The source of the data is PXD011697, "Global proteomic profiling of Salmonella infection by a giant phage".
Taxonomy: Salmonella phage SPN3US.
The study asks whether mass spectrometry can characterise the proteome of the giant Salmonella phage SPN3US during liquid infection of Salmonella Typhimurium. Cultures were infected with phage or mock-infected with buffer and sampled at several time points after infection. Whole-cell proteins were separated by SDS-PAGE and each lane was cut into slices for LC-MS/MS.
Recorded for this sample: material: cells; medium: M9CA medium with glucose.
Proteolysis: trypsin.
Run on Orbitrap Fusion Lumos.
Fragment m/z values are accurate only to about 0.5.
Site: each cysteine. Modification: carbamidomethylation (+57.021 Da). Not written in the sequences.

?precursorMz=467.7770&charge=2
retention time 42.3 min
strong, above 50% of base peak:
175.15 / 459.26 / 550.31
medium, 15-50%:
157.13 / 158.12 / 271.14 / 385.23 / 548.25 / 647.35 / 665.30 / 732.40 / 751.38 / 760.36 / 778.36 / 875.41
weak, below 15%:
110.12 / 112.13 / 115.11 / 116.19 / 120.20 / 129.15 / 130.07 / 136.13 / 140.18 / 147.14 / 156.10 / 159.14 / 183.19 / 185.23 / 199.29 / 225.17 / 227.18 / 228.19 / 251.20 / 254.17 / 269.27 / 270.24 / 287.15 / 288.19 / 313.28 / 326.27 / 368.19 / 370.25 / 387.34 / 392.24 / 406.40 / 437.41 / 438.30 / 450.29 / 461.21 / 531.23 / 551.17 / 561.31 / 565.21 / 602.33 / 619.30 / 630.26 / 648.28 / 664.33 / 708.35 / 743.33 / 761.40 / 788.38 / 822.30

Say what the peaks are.
175.15 y1 +R
288.19 y2 +L
387.34 y3 +V
550.31 y4 +Y
665.30 y5 +D
778.36 y6 +L
385.23 b3 +RLD
548.25 b4 +Y
647.35 b5 +V
760.36 b6 +L
157.13 y1-H2O
271.14 y2-NH3
370.25 y3-NH3
368.19 b3-NH3
531.23 b4-NH3
630.26 b5-NH3
743.33 b6-NH3
129.15 a1
619.30 a5
732.40 a6
136.13 Imm-Y
551.17 y4 M+1

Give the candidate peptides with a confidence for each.
RLDYVLR
Probability correct: 99%

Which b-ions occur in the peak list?
b3, b4, b5 and b6.

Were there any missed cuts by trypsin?
1 missed, following R1.

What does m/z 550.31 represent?
m/z 550.31 corresponds to y4, i.e. the last 4 residues (YVLR), charge 1+.

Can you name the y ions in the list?
y1, y2, y3, y4, y5 and y6.